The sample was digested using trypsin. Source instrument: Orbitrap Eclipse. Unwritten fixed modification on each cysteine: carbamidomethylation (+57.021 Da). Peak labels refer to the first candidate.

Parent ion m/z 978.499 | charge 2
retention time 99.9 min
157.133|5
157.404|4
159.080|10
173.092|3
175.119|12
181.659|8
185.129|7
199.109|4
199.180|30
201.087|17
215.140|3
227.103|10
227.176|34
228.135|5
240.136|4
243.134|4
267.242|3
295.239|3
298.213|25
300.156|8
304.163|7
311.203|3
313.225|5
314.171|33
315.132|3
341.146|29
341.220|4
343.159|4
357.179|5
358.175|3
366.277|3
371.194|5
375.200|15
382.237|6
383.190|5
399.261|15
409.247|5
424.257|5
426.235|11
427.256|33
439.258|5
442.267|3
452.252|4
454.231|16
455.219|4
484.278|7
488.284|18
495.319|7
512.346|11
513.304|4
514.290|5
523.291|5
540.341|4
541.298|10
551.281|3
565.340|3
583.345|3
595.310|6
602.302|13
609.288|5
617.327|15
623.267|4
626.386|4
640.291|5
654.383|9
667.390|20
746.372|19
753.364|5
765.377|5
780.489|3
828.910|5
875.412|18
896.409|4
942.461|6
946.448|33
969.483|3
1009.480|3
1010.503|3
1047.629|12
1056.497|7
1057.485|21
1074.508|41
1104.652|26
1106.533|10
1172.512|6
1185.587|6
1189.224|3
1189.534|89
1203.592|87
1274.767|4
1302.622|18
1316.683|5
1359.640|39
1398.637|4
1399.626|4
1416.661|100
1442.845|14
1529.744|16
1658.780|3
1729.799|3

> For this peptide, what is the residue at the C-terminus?
That is arginine (R).

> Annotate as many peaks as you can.
175.119 is y1 | 304.163 is y2 | 375.200 is y3 | 488.284 is y4 | 617.327 is y5 | 746.372 is y6 | 875.412 is y7 | 946.448 is y8 | 1074.508 is y9 | 1189.534 is y10 | 1302.622 is y11 | 1359.640 is y12 | 1416.661 is y13 | 1529.744 is y14 | 765.377 is y14++ | 1658.780 is y15 | 227.176 is b2 | 298.213 is b3 | 427.256 is b4 | 540.341 is b5 | 654.383 is b7 | 358.175 is y3-NH3 | 1056.497 is y9-H2O | 1057.485 is y9-NH3 | 1172.512 is y10-NH3 | 1399.626 is y13-NH3 | 409.247 is b4-H2O | 199.180 is a2 | 399.261 is a4 | 512.346 is a5 | 626.386 is a7 | 173.092 is int. AE-CO | 201.087 is int. AE | 215.140 is int. EL-CO | 228.135 is int. LGG | 243.134 is int. EL | 314.171 is int. LAE | 315.132 is int. DQA | 341.220 is int. LGGI | 343.159 is int. GGID | 357.179 is int. IDQ | 371.194 is int. AELG

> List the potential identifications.
* LLAELGGIDQAEEELAER	99%
Further peaks fit a co-eluting peptide: AIDLTPAAVGPAVIPPANLR, 2+, precursor 978.57. Ions: 185.129 is b2 | 300.156 is b3 | 514.290 is b5 | 667.390 is y6 | 1047.629 is y10 | 1104.652 is y11 | 1274.767 is y13 | 1442.845 is y15